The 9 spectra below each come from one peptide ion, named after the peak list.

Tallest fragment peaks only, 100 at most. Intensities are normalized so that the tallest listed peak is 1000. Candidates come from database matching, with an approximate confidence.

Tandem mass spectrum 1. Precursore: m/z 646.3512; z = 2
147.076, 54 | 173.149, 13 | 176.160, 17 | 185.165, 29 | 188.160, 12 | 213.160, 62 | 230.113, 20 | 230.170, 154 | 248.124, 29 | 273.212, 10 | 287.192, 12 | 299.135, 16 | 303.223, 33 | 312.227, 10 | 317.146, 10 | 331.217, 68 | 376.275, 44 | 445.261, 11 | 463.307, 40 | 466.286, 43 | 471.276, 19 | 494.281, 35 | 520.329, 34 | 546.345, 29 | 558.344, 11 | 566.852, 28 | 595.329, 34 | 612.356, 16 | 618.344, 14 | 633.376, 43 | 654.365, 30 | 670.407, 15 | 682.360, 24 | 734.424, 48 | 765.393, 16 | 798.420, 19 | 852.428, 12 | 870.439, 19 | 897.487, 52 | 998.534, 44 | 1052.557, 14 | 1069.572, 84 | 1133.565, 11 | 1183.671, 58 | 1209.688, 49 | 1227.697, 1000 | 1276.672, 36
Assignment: [TMT6plex]-TYTSM[Oxidation]SK[TMT6plex] (probable, 90%)
Precursor mass error: -1.3 ppm; Matched intensity: 29%; Bond coverage: 6 of 6; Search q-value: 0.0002; Precursor neutral mass: 1290.688 Da
Identified fragments: {"y1": 376.275, "y2": 463.307, "y5": 798.420, "b1": 331.217, "b2": 494.281, "b3": 595.329, "b4": 682.360, "y3-CH4SO": 546.345, "y4-CH4SO": 633.376, "y5-CH4SO": 734.424, "y6-CH4SO": 897.487, "b5-CH4SO": 765.393, "b6-CH4SO": 852.428, "a1": 303.223, "a2": 466.286, "a4": 654.365, "whole tag": 230.170}

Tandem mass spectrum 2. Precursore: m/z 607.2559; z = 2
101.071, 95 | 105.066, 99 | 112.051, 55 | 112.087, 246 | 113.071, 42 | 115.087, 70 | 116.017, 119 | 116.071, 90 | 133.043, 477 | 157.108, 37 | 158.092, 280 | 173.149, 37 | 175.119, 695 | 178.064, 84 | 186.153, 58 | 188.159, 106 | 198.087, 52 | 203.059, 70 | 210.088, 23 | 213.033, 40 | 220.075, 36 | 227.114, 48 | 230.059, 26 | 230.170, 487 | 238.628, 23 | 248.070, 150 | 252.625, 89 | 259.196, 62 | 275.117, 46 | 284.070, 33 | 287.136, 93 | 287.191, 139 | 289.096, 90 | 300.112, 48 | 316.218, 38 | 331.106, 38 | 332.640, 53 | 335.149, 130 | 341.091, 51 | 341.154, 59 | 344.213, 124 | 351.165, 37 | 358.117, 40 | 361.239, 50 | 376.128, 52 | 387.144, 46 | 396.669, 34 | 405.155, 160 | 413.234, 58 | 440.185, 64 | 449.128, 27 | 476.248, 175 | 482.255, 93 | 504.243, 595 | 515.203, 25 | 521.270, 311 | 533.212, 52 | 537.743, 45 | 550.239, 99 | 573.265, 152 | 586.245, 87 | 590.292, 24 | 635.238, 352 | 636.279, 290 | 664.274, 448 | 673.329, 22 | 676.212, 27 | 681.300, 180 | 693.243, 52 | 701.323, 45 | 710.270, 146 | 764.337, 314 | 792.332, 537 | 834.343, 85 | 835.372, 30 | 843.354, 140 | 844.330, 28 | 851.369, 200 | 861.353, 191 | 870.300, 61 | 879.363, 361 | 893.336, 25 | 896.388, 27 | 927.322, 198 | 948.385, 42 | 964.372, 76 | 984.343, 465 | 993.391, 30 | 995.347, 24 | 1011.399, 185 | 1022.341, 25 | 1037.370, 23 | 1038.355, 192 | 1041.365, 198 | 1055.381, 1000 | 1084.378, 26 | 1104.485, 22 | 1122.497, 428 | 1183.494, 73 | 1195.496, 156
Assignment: [TMT6plex]-GGC[Carbamidomethyl]C[Carbamidomethyl]QSC[Carbamidomethyl]R (confident, 99%)
Precursor mass error: -2.3 ppm; Matched intensity: 50%; Bond coverage: 7 of 7; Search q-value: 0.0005; Precursor neutral mass: 1212.497 Da
Identified fragments: {"y1": 175.119, "y2": 335.149, "y4": 550.239, "y5": 710.270, "y6": 870.300, "y7": 927.322, "b1": 287.191, "b2": 344.213, "b3": 504.243, "b4": 664.274, "b5": 792.332, "b6": 879.363, "y1-H2O": 157.108, "y1-NH3": 158.092, "y3-NH3": 405.155, "y4-NH3": 533.212, "y5-NH3": 693.243, "b6-H2O": 861.353, "a1": 259.196, "a2": 316.218, "a3": 476.248, "a4": 636.279, "a5": 764.337, "a6": 851.369, "C[Carbamidomethyl]QS-H2O internal": 358.117, "C[Carbamidomethyl]QS internal": 376.128, "C[Carbamidomethyl]C[Carbamidomethyl]Q internal": 449.128, "Imm-Q": 101.071, "Imm-R-NH3": 112.087, "Imm-C(cam)": 133.043, "whole tag": 230.170}

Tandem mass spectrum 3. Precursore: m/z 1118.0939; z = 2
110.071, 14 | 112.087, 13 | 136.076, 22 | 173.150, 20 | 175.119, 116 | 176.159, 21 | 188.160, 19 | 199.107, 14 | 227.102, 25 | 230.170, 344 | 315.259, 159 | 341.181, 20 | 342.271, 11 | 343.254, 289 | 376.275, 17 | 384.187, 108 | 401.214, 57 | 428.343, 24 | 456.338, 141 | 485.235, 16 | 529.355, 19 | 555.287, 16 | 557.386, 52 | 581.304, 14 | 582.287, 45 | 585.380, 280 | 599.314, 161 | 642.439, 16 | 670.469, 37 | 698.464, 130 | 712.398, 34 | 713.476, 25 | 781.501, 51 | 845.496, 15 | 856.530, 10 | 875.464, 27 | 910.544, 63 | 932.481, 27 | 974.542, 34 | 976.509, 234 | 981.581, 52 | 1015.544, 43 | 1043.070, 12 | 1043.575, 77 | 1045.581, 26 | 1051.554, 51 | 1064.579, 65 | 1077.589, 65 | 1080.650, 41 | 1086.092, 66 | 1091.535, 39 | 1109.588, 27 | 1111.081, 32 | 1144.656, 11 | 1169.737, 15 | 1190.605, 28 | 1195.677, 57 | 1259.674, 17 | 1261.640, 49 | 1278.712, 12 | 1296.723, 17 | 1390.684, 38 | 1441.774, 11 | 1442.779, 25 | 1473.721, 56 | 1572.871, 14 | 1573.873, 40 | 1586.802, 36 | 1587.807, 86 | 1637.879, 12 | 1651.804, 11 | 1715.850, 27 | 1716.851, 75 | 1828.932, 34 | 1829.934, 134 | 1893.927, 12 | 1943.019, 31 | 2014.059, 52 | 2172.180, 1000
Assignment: [TMT6plex]-ILELM[Oxidation]EAVDTYIPTPER (confident, 99%)
Precursor mass error: +1.1 ppm; Matched intensity: 60%; Bond coverage: 14 of 16; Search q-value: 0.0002; Precursor neutral mass: 2234.173 Da
Identified fragments: {"y1": 175.119, "y3": 401.214, "y5": 599.314, "y6": 712.398, "y7": 875.464, "y8": 976.509, "y9": 1091.535, "y10": 1190.605, "y11": 1261.640, "y12": 1390.684, "b1": 343.254, "b2": 456.338, "b3": 585.380, "b4": 698.464, "b5": 845.496, "b6": 974.542, "b7": 1045.581, "b8": 1144.656, "b9": 1259.674, "y3-NH3": 384.187, "y4-NH3": 485.235, "y5-H2O": 581.304, "y5-NH3": 582.287, "y13-CH4SO": 1473.721, "y14-CH4SO": 1586.802, "y15-CH4SO": 1715.850, "y16-CH4SO": 1828.932, "b5-CH4SO": 781.501, "b6-CH4SO": 910.544, "b7-CH4SO": 981.581, "b8-CH4SO": 1080.650, "b9-CH4SO": 1195.677, "b10-CH4SO": 1296.723, "b12-CH4SO": 1572.871, "a1": 315.259, "a2": 428.343, "a3": 557.386, "a4": 670.469, "precursor-CH4SO++": 1086.092, "precursor-NH3++": 1109.588, "PT internal": 199.107, "PE internal": 227.102, "Imm-R-NH3": 112.087, "Imm-Y": 136.076, "whole tag": 230.170}

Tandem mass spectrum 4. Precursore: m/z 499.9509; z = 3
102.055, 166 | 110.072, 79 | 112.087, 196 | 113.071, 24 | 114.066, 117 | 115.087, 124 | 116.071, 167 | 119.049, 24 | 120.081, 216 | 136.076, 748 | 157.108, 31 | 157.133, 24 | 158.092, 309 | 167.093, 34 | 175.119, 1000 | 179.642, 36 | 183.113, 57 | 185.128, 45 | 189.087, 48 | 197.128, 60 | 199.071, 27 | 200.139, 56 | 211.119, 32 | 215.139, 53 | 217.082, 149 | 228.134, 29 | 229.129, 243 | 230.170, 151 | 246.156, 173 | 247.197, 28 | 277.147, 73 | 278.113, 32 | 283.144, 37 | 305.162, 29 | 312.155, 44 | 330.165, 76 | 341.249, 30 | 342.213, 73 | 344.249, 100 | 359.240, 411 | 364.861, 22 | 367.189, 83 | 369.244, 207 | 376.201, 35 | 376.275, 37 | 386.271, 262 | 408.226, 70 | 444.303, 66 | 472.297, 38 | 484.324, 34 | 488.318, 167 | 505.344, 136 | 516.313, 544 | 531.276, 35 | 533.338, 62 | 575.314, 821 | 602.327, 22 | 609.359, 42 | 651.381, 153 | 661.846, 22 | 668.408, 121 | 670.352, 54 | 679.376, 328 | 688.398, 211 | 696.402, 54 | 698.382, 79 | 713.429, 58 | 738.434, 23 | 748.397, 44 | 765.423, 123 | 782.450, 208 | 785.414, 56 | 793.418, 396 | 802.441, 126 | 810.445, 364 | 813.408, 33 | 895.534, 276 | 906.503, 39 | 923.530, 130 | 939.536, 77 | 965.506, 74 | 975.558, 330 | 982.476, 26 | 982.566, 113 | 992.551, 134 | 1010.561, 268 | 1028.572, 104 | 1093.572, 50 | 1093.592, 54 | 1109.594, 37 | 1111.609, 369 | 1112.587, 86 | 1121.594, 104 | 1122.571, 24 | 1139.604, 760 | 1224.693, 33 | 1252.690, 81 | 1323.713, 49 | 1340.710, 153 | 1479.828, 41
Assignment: [TMT6plex]-RFYNLSEIAR (confident, 99%)
Precursor mass error: +0.4 ppm; Matched intensity: 75%; Bond coverage: 9 of 9; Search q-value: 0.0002; Precursor neutral mass: 1496.831 Da
Identified fragments: {"y1": 175.119, "y2": 246.156, "y3": 359.240, "y5": 575.314, "y6": 688.398, "y7": 802.441, "y8": 965.506, "b1": 386.271, "b2": 533.338, "b3": 696.402, "b4": 810.445, "b5": 923.530, "b6": 1010.561, "b7": 1139.604, "b8": 1252.690, "b9": 1323.713, "y1-H2O": 157.108, "y1-NH3": 158.092, "y2-NH3": 229.129, "y3-NH3": 342.213, "y7-NH3": 785.414, "b2-NH3": 516.313, "b3-NH3": 679.376, "b4-NH3": 793.418, "b5-NH3": 906.503, "b6-H2O": 992.551, "b7-H2O": 1121.594, "b7-NH3": 1122.571, "a2": 505.344, "a3": 668.408, "a4": 782.450, "a5": 895.534, "a6": 982.566, "a7": 1111.609, "a8": 1224.693, "IA-CO internal": 157.133, "IA internal": 185.128, "SE-CO internal": 189.087, "SE-H2O internal": 199.071, "NL-CO internal": 200.139, "SE internal": 217.082, "NL internal": 228.134, "YN internal": 278.113, "LSE-H2O internal": 312.155, "LSE internal": 330.165, "Imm-E": 102.055, "Imm-R-NH3": 112.087, "Imm-F": 120.081, "Imm-Y": 136.076, "whole tag": 230.170}

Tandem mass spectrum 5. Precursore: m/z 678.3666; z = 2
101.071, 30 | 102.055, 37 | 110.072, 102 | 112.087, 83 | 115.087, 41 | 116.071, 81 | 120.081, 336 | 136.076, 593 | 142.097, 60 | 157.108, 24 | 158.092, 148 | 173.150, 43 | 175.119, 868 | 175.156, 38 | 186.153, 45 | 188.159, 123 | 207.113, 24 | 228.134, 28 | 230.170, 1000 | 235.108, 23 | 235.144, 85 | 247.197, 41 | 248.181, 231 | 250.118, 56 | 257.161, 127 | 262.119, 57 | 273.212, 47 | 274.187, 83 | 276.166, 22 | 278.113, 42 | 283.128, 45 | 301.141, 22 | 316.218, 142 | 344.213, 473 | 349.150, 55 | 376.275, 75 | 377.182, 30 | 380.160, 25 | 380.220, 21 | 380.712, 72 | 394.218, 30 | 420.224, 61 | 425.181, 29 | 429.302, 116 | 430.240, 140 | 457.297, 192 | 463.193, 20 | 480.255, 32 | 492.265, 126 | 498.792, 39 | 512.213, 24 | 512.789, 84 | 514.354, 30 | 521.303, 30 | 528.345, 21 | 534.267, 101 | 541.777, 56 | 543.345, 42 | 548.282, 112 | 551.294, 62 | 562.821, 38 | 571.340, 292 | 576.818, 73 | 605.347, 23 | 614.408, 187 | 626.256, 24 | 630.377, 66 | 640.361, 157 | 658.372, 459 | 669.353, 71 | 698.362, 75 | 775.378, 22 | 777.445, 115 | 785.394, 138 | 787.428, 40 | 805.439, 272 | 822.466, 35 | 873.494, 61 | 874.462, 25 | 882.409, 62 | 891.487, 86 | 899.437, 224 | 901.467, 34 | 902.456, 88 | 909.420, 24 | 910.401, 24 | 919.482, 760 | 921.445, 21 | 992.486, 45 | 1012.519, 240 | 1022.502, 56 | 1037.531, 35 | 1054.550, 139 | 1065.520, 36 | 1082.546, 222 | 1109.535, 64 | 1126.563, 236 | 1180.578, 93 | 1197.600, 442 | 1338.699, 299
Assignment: [TMT6plex]-NLNSFNYVR (confident, 99%)
Precursor mass error: -0.7 ppm; Matched intensity: 68%; Bond coverage: 8 of 8; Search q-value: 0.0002; Precursor neutral mass: 1354.719 Da
Identified fragments: {"y1": 175.119, "y2": 274.187, "y4": 551.294, "y5": 698.362, "y6": 785.394, "y7": 899.437, "y8": 1012.519, "b1": 344.213, "b2": 457.297, "b3": 571.340, "b4": 658.372, "b5": 805.439, "b6": 919.482, "b7": 1082.546, "y1-H2O": 157.108, "y1-NH3": 158.092, "y2-NH3": 257.161, "y3-NH3": 420.224, "y4-NH3": 534.267, "y7-NH3": 882.409, "b4-H2O": 640.361, "b5-H2O": 787.428, "b6-H2O": 901.467, "b6-NH3": 902.456, "b7-NH3": 1065.520, "a1": 316.218, "a2": 429.302, "a3": 543.345, "a4": 630.377, "a5": 777.445, "a6": 891.487, "a7": 1054.550, "SF-CO internal": 207.113, "LN internal": 228.134, "SF internal": 235.108, "NY-CO internal": 250.118, "FN internal": 262.119, "NY internal": 278.113, "NSF internal": 349.150, "NYV internal": 377.182, "FNY internal": 425.181, "NSFN internal": 463.193, "SFNY internal": 512.213, "Imm-R-NH3": 112.087, "Imm-F": 120.081, "Imm-Y": 136.076, "whole tag": 230.170}

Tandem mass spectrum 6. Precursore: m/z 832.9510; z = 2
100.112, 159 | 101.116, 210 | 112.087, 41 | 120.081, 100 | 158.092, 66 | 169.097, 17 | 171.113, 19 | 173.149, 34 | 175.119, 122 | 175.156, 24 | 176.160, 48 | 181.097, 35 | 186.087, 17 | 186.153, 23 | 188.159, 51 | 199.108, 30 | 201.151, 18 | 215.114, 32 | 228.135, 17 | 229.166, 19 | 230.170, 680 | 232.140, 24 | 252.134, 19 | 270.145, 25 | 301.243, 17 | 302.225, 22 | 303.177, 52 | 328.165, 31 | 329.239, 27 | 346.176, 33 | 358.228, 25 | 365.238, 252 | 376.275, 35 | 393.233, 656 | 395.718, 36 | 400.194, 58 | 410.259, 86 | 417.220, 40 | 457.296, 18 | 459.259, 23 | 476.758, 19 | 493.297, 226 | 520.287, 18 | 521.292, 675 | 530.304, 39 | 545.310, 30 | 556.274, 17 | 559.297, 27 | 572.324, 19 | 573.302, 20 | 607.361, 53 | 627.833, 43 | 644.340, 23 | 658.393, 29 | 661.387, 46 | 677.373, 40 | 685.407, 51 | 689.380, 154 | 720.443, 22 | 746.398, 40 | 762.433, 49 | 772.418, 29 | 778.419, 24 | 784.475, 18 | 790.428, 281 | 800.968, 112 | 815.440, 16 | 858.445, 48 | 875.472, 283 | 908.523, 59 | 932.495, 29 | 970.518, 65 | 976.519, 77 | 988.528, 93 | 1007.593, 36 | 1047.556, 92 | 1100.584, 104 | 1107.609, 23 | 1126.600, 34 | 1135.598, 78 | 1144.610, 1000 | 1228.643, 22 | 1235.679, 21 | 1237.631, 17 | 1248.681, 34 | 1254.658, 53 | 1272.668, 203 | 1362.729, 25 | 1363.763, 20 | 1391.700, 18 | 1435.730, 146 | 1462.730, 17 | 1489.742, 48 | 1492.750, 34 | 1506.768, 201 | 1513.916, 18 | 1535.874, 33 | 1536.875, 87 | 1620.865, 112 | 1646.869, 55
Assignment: [TMT6plex]-YQPATPTFLNAGR (confident, 99%)
Precursor mass error: -0.6 ppm; Matched intensity: 72%; Bond coverage: 12 of 12; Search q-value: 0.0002; Precursor neutral mass: 1663.887 Da
Identified fragments: {"y1": 175.119, "y2": 232.140, "y3": 303.177, "y4": 417.220, "y5": 530.304, "y6": 677.373, "y7": 778.419, "y8": 875.472, "y9": 976.519, "y10": 1047.556, "y11": 1144.610, "y12": 1272.668, "b1": 393.233, "b2": 521.292, "b4": 689.380, "b5": 790.428, "b7": 988.528, "b8": 1135.598, "b9": 1248.681, "b10": 1362.729, "y1-NH3": 158.092, "y2-NH3": 215.114, "y4-NH3": 400.194, "y8-NH3": 858.445, "y11-H2O": 1126.600, "y12-H2O": 1254.658, "y12-H2O++": 627.833, "b5-H2O": 772.418, "b7-H2O": 970.518, "a1": 365.238, "a2": 493.297, "a4": 661.387, "a5": 762.433, "a8": 1107.609, "PA internal": 169.097, "TP-CO internal": 171.113, "TP-H2O internal": 181.097, "NA internal": 186.087, "TP internal": 199.108, "LN internal": 228.135, "PAT-H2O internal": 252.134, "PAT internal": 270.145, "PTF-H2O internal": 328.165, "PTF internal": 346.176, "PTFL internal": 459.259, "PTFLN internal": 573.302, "PTFLNA internal": 644.340, "Imm-R-NH3": 112.087, "Imm-F": 120.081, "whole tag": 230.170}

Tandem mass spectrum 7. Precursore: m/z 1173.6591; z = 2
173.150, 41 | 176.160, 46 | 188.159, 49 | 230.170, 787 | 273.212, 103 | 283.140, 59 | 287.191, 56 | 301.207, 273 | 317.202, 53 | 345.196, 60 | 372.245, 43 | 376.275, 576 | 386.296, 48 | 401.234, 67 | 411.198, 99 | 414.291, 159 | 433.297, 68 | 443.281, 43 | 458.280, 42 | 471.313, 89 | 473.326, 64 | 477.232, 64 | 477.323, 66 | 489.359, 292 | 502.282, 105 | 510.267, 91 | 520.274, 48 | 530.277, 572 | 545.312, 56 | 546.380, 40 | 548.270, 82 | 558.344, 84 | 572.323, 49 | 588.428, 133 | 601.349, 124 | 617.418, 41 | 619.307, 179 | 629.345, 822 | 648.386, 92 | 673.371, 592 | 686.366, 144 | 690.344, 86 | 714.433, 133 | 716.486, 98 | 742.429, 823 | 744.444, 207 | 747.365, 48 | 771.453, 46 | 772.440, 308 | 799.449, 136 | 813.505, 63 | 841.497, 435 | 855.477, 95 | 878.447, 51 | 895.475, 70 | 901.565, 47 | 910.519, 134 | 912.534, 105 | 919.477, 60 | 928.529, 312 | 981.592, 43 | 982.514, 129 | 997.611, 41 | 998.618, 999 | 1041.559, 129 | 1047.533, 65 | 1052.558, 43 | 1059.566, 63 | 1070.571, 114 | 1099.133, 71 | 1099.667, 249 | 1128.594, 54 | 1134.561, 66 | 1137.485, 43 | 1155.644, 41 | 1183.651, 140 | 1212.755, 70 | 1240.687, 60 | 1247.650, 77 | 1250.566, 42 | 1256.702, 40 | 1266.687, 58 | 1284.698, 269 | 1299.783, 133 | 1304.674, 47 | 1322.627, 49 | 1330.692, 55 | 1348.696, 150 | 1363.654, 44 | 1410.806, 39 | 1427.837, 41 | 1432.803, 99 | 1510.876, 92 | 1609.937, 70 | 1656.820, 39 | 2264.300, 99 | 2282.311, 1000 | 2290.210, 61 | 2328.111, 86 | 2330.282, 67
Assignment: [TMT6plex]-ALGSDVM[Oxidation]QSLTPGQQVIK[TMT6plex] (confident, 99%)
Precursor mass error: +0.3 ppm; Matched intensity: 46%; Bond coverage: 16 of 17; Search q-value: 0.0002; Precursor neutral mass: 2345.304 Da
Identified fragments: {"y1": 376.275, "y2": 489.359, "y3": 588.428, "y4": 716.486, "y6": 901.565, "y7": 998.618, "y8": 1099.667, "y9": 1212.755, "y10": 1299.783, "y11": 1427.837, "b1": 301.207, "b2": 414.291, "b3": 471.313, "b4": 558.344, "b5": 673.371, "b6": 772.440, "b7": 919.477, "b8": 1047.533, "b9": 1134.561, "b10": 1247.650, "b11": 1348.696, "y7-NH3": 981.592, "y11-NH3": 1410.806, "y12-CH4SO": 1510.876, "y13-CH4SO": 1609.937, "b7-CH4SO": 855.477, "b9-CH4SO": 1070.571, "b10-CH4SO": 1183.651, "b11-CH4SO": 1284.698, "b11-H2O": 1330.692, "a1": 273.212, "a2": 386.296, "a6": 744.444, "PGQ internal": 283.140, "PGQQ internal": 411.198, "PGQQV internal": 510.267, "whole tag": 230.170}

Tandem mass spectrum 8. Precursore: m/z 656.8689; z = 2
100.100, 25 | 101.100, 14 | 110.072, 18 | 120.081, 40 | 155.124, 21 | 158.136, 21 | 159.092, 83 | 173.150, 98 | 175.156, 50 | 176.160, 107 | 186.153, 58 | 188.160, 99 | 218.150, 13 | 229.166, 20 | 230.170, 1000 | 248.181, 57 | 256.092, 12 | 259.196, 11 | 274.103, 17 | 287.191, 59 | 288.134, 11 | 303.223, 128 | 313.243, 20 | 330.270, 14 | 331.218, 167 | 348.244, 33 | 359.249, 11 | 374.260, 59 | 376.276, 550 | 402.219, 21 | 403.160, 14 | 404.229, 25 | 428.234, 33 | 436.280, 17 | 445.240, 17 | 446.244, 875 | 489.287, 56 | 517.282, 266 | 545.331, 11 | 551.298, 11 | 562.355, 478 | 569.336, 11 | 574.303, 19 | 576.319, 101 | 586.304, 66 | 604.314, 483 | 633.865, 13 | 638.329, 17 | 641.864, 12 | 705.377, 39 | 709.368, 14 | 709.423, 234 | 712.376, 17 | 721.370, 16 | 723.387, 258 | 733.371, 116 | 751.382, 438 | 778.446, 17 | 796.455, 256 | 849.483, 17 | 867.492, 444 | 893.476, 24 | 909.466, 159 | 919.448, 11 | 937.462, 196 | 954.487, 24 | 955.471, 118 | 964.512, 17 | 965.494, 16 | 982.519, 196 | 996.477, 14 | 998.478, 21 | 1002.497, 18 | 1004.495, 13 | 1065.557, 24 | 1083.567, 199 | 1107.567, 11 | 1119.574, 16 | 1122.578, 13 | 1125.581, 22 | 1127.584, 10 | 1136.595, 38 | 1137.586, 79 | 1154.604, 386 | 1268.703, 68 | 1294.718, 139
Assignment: [TMT6plex]-TDASFWK[TMT6plex] (confident, 99%)
Precursor mass error: +0.3 ppm; Matched intensity: 75%; Bond coverage: 6 of 6; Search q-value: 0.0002; Precursor neutral mass: 1311.723 Da
Identified fragments: {"y1": 376.276, "y2": 562.355, "y3": 709.423, "y4": 796.455, "y5": 867.492, "y6": 982.519, "b1": 331.218, "b2": 446.244, "b3": 517.282, "b4": 604.314, "b5": 751.382, "b6": 937.462, "y1-NH3": 359.249, "y2-NH3": 545.331, "y4-H2O": 778.446, "y5-H2O": 849.483, "y6-H2O": 964.512, "y6-NH3": 965.494, "b2-H2O": 428.234, "b4-H2O": 586.304, "b5-H2O": 733.371, "b6-H2O": 919.448, "a1": 303.223, "a3": 489.287, "a4": 576.319, "a5": 723.387, "a6": 909.466, "DAS-H2O internal": 256.092, "DAS internal": 274.103, "Imm-F": 120.081, "Imm-W": 159.092, "whole tag": 230.170}

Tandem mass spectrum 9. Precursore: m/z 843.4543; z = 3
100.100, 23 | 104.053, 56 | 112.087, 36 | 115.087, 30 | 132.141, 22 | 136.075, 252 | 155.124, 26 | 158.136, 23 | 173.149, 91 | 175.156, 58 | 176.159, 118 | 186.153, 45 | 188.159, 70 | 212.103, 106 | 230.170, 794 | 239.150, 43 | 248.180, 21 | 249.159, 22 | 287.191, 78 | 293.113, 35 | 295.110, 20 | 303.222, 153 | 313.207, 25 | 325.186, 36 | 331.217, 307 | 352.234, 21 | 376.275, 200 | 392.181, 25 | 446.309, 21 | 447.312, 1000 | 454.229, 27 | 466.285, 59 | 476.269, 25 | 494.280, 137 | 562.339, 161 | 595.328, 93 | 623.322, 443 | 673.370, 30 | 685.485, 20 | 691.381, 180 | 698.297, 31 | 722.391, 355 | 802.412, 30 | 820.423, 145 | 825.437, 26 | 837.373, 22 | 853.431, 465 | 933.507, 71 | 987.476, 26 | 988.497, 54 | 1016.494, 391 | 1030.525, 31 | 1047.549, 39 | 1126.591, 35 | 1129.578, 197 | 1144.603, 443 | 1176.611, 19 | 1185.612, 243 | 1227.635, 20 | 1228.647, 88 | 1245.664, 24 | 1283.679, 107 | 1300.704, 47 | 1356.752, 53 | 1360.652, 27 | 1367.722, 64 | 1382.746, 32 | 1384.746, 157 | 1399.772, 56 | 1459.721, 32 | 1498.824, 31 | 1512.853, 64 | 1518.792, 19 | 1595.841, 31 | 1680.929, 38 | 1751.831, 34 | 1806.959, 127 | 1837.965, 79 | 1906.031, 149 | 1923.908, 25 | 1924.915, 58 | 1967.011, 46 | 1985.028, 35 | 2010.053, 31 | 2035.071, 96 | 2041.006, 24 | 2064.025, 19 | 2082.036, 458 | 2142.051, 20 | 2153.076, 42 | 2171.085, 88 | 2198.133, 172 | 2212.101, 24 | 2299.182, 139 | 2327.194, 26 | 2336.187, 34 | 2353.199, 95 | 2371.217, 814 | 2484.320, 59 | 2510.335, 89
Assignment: [TMT6plex]-TYEVMYIVRPNIEEDAK[TMT6plex] (confident, 99%)
Precursor mass error: +0.5 ppm; Matched intensity: 75%; Bond coverage: 16 of 16; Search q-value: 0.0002; Precursor neutral mass: 2527.341 Da
Identified fragments: {"y1": 376.275, "y2": 447.312, "y3": 562.339, "y4": 691.381, "y5": 820.423, "y6": 933.507, "y7": 1047.549, "y8": 1144.603, "y9": 1300.704, "y10": 1399.772, "y11": 1512.853, "y13": 1806.959, "y14": 1906.031, "y15": 2035.071, "y16": 2198.133, "b1": 331.217, "b2": 494.280, "b3": 623.322, "b4": 722.391, "b5": 853.431, "b6": 1016.494, "b7": 1129.578, "b8": 1228.647, "b9": 1384.746, "b11": 1595.841, "b13": 1837.965, "b14": 1967.011, "b15": 2082.036, "b16": 2153.076, "y4-H2O": 673.370, "y5-H2O": 802.412, "y7-NH3": 1030.525, "y8-H2O": 1126.591, "y9-NH3": 1283.679, "y10-NH3": 1382.746, "b2-H2O": 476.269, "b9-NH3": 1367.722, "b15-H2O": 2064.025, "a1": 303.222, "a2": 466.285, "a3": 595.328, "a5": 825.437, "a6": 988.497, "a9": 1356.752, "PN internal": 212.103, "YE internal": 293.113, "MY internal": 295.110, "PNI internal": 325.186, "YEV internal": 392.181, "PNIE internal": 454.229, "PNIEED internal": 698.297, "Imm-M": 104.053, "Imm-R-NH3": 112.087, "Imm-Y": 136.075, "whole tag": 230.170}

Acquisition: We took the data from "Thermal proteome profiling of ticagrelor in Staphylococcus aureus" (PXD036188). Species: Staphylococcus aureus. The digesting enzyme was trypsin. These spectra were measured on Q Exactive.